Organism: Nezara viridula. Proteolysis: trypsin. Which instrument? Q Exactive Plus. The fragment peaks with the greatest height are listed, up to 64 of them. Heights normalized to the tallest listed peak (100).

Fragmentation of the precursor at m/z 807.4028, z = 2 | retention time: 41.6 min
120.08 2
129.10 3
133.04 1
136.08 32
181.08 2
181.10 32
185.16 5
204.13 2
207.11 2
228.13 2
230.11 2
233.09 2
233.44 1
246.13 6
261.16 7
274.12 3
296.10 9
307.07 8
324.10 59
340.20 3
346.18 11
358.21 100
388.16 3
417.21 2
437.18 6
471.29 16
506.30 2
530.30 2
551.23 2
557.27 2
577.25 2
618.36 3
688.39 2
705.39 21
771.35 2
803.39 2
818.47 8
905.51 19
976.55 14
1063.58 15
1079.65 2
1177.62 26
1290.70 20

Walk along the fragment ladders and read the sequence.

The 2+ precursor at m/z 807.4028 corresponds to a neutral mass of 1612.791 Da.

In the y series, reading runs from the C-terminus and begins at water plus a proton (19.018):
y2 204.13: +185.11 = possibly G + K
y3 261.16: +57.03 = G
y4 358.21: +97.05 = P
y5 471.29: +113.08 = L/I
y6 618.36: +147.07 = F
y7 705.39: +87.03 = S
y8 818.47: +113.08 = L/I
y9 905.51: +87.04 = S
y10 976.55: +71.04 = A
y11 1063.58: +87.03 = S
y12 1177.62: +114.04 = N
y13 1290.70: +113.08 = L/I
From the last y ion to the intact peptide (MH+): 323.10 = possibly C(+57.02) + Y

b series, N-terminal end first, starting from the mass of a proton (1.007):
b2 324.10: +323.09 = possibly C(+57.02) + Y
b3 437.18: +113.08 = L/I
b4 551.23: +114.05 = N

Sequence with mass gaps: [323.09 Da]LNSASLSFLPG[185.11 Da]. L = Leu or Ile.

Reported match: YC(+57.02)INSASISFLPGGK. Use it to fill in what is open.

The gap of 323.09 is YC(+57.02), calculated 323.094.
The gap of 185.11 is GK, calculated 185.116.
The peptide's calculated mass is 1612.792 Da.

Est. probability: 99%
Interpreted peaks: 120.08 F immonium, 129.10 y1-H2O, 133.04 C(cam) immonium, 136.08 Y immonium, 204.13 y2, 228.13 int. IN, 246.13 int. C(+57.02)I-CO, 261.16 y3, 274.12 int. C(+57.02)I, 296.10 a2, 324.10 b2, 340.20 y4-H2O, 358.21 y4, 437.18 b3, 471.29 y5, 551.23 b4, 618.36 y6, 705.39 y7, 818.47 y8, 905.51 y9, 976.55 y10, 1063.58 y11, 1177.62 y12, 1290.70 y13